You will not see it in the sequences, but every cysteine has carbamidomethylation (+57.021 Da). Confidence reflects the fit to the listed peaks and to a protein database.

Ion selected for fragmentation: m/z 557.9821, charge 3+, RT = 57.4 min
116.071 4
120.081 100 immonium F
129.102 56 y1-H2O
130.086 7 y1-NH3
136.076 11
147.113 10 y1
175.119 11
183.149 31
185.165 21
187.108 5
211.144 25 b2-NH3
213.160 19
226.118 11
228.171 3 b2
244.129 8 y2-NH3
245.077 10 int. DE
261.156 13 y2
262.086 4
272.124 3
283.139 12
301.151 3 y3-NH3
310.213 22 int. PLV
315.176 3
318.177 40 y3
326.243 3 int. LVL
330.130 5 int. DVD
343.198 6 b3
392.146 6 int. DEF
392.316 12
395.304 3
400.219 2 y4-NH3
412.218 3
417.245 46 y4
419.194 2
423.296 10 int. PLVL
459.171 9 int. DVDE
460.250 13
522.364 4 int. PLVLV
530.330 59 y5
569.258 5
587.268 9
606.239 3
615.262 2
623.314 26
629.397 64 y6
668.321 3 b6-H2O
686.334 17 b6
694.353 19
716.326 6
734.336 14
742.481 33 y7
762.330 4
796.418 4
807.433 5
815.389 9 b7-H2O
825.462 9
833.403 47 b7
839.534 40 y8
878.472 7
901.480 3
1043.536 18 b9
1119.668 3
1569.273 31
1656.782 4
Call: VKDVDEFPLVLVGNK
Certainty: firm
Formula: C77H126N18O23
Calculated monoisotopic mass: 1670.9243 Da
Precursor mass error: +0.1 ppm
Protein match: small monomeric GTPase (G4VFV4)
Residues: 103-117
Organism: Schistosoma mansoni
Measured neutral mass: 1670.924 Da
Looks chimeric with: VINEPTAAALAYGLDR, charge 3, m/z 558.63; its peaks: y1 175.119, b2 213.160, y4 460.250, y5 623.314, y6 694.353, b8 796.418, y7 807.433, y8 878.472

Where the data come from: In terms of species, the sample is from Schistosoma mansoni. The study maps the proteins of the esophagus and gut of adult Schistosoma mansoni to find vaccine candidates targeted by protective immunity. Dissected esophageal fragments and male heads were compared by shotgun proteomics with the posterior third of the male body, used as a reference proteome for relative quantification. Recorded for this sample: material: esophageal fragment; time: adult, 45 days after mouse infection. Proteins were cut into peptides with trypsin.